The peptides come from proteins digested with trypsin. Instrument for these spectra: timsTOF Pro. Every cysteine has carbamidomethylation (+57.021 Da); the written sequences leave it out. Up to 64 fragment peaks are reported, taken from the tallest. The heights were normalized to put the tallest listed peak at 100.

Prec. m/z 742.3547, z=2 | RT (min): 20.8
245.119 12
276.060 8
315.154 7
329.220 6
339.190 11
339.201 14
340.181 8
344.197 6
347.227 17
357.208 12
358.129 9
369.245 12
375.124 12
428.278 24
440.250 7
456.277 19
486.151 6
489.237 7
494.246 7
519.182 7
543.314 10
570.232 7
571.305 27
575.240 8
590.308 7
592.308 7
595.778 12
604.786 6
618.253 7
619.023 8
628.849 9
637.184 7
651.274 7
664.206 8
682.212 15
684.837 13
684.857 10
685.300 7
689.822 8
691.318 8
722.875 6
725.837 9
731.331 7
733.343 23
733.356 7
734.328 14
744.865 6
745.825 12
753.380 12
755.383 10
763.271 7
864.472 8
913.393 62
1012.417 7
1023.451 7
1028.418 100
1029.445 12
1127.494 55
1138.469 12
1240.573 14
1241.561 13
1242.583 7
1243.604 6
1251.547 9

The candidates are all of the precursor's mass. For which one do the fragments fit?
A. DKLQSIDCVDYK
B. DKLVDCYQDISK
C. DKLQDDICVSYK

Chosen: B (DKLVDCYQDISK). Matching the b and y ions to the spectrum gives 4 for A, 12 for B and 4 for C.

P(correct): 99%
Annotated peaks: 1028.418 (y8) | 913.393 (y7) | 1127.494 (y9) | 571.305 (b5) | 456.277 (b4) | 347.227 (y3) | 1240.573 (y10) | 339.201 (b3-H2O) | 684.837 (y11++) | 357.208 (b3) | 753.380 (y6) | 276.060 (int(DC)) | 340.181 (b3-NH3) | 590.308 (y5) | 731.331 (b6) | 733.356 (p-H2O++) | 329.220 (a3)